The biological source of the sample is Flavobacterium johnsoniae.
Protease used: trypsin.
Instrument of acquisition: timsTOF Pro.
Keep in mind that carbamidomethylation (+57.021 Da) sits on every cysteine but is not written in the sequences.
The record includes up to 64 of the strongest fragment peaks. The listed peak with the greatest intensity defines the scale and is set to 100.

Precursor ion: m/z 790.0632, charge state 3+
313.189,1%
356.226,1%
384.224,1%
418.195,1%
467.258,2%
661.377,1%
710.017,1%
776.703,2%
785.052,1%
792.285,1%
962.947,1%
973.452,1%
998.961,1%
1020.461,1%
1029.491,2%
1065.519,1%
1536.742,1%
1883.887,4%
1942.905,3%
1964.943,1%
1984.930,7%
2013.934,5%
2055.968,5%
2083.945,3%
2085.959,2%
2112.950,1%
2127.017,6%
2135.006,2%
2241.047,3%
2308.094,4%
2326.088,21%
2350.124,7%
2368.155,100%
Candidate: AGLAATAESYKQHNQDLINSSK with a sodium ion in place of a proton (+21.982 Da) (unlocalised) 0.40
Precursor neutral mass: 2367.168 Da
Peak labels:
2368.155	precursor
1984.930	y17
2127.017	y19
2055.968	y18
1883.887	y16
2135.006	b20
467.258	b6-H2O
418.195	y4-NH3
313.189	b4
356.226	a5
384.224	b5